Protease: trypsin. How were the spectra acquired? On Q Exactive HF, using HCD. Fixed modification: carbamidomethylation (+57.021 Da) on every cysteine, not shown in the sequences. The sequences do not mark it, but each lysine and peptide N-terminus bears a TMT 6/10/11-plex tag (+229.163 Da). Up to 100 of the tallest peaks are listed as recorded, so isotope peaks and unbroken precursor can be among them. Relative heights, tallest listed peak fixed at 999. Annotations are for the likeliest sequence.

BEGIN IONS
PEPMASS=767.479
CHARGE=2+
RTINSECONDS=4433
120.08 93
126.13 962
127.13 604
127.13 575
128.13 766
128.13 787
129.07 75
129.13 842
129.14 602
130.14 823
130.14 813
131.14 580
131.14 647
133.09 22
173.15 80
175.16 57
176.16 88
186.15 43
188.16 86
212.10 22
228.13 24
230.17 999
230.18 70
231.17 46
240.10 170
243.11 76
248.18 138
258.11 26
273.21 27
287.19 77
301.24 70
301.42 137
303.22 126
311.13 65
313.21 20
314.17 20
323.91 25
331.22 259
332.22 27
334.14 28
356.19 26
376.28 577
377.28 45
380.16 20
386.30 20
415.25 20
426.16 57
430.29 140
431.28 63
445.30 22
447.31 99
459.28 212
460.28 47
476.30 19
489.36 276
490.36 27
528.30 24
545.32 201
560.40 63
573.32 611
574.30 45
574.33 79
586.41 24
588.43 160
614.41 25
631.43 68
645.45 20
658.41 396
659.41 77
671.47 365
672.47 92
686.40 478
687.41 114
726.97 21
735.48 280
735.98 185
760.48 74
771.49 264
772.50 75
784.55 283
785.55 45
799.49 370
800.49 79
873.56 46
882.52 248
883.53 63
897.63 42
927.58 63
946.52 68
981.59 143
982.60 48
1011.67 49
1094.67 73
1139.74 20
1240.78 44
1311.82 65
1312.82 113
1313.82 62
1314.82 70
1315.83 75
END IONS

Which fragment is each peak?
376.28 y1, 489.36 y2, 588.43 y3, 331.22 b1, 459.28 b2, 573.32 b3, 686.40 b4, 799.49 b5, 946.52 b6, 671.47 y4-CH4SO, 784.55 y5-CH4SO, 897.63 y6-CH4SO, 1011.67 y7-CH4SO, 1139.74 y8-CH4SO, 882.52 b6-CH4SO, 981.59 b7-CH4SO, 1094.67 b8-CH4SO, 303.22 a1, 431.28 a2, 545.32 a3, 658.41 a4, 771.49 a5, 735.48 precursor-CH4SO++, 356.19 internal QNI, 230.17 intact tag, 126.13 reporter ion, 127.13 reporter ion, 127.13 reporter ion, 128.13 reporter ion, 128.13 reporter ion, 129.13 reporter ion, 129.14 reporter ion, 130.14 reporter ion, 130.14 reporter ion, 131.14 reporter ion, 131.14 reporter ion, 231.17 intact tag M+1, 332.22 b1 M+1, 377.28 y1 M+1, 460.28 b2 M+1, 490.36 y2 M+1, 574.33 b3 M+1, 659.41 a4 M+1, 672.47 y4-CH4SO M+1, 687.41 b4 M+1, 735.98 precursor-CH4SO++ M+1, 772.50 a5 M+1, 785.55 y5-CH4SO M+1, 800.49 b5 M+1, 883.53 b6-CH4SO M+1, 982.60 b7-CH4SO M+1

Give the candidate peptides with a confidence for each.
#1 TQNIIM[Oxidation]VLK | very high

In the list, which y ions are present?
y1, y2 and y3.